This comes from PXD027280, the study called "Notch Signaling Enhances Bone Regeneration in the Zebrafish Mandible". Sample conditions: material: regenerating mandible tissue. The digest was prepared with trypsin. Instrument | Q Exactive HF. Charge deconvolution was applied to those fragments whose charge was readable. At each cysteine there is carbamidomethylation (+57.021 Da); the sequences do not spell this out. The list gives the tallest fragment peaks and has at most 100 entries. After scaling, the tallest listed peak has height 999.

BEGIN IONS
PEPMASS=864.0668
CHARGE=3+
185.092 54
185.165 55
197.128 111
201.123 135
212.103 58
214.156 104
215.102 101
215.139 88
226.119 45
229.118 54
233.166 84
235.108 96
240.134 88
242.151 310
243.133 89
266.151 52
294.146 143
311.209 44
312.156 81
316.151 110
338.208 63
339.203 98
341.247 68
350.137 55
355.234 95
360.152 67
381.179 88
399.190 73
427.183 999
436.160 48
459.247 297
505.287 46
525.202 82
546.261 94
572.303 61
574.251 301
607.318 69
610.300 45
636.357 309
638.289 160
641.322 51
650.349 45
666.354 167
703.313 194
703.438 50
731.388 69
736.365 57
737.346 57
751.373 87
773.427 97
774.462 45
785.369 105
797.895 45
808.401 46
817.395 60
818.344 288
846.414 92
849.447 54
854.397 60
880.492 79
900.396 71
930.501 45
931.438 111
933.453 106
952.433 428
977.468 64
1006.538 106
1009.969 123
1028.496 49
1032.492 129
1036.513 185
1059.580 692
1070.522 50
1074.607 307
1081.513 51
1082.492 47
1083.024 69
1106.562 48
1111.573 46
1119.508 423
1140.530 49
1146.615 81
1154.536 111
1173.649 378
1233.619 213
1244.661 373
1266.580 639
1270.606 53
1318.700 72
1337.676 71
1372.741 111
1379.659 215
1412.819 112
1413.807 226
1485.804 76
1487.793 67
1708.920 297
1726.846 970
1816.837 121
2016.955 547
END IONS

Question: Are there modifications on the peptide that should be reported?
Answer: Yes, as follows: cyclisation to pyroglutamate on the N-terminus.

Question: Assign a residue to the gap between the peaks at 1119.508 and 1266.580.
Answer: It works out to 147.072, which fits phenylalanine (F) (residue mass 147.068).

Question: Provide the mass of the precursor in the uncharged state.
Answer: The m/z less the proton mass (1.00728), all multiplied by 3, is 2589.179 Da.

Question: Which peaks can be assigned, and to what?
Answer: [(185.092, "a2+"), (294.146, "b3-H2O+"), (312.156, "b3+"), (316.151, "int(TVD)"), (399.190, "a4+"), (427.183, "b4+"), (459.247, "y3+"), (574.251, "b5+"), (703.313, "y5+"), (818.344, "y6+"), (900.396, "y15-NH3++"), (952.433, "y16++"), (1119.508, "y9+"), (1266.580, "y10+"), (1379.659, "y11+"), (1816.837, "y15+")]

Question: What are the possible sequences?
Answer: (-17.03)-QTVDFLSNEGHIFSTIDEDHFR (99%)